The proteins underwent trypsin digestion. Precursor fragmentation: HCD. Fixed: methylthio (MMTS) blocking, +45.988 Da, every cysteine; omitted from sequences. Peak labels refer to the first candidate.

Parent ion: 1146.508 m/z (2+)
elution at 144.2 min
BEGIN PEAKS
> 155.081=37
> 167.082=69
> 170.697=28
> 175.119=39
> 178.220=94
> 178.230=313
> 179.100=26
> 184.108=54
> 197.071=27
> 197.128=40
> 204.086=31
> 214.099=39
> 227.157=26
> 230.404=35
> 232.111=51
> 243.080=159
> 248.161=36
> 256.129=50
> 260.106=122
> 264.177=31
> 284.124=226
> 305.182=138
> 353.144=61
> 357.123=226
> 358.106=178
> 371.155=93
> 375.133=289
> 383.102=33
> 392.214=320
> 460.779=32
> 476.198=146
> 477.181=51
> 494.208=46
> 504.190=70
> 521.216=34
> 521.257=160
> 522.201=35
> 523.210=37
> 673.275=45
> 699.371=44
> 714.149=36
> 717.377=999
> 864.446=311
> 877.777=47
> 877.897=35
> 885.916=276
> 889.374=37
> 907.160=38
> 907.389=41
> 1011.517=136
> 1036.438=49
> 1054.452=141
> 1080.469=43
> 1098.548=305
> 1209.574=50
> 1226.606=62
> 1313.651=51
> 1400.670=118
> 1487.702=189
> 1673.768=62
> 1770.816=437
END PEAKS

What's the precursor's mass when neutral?
The value is 2291.001 Da, the product of (m/z − 1.00728) and 2.

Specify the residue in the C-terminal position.
Lysine, i.e. K.

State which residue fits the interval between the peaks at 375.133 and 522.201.
They sit 147.068 apart, and that matches phenylalanine (F) (residue mass 147.068).

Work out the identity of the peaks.
155.08 internal PG
197.13 internal PV
232.11 a2
243.08 b2-NH3
248.16 y2
260.11 b2
284.12 internal PGE
305.18 y3
357.12 b3-H2O
358.11 b3-NH3
371.16 internal PGES
375.13 b3
392.21 y4
494.21 a4
504.19 b4-H2O
521.26 y5
522.20 b4
699.37 y7-H2O
717.38 y7
864.45 y8
885.92 y17²⁺
1011.52 y9
1098.55 y10
1209.57 y11-NH3
1226.61 y11
1400.67 y13
1487.70 y14
1673.77 y16
1770.82 y17

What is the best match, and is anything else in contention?
#1 QMDFPGESSSQSFFPVESGTK: 99%

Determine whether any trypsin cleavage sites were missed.
Missed sites: 0.

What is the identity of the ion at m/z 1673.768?
Assignment for m/z 1673.768: y16, i.e. the last 16 residues (GESSSQSFFPVESGTK), charge 1+.

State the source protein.
Zinc finger protein 638 (Znf638, Q61464), residues 271 to 291; number of other genes with the same peptide: 1.

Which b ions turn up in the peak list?
b2, b3 and b4.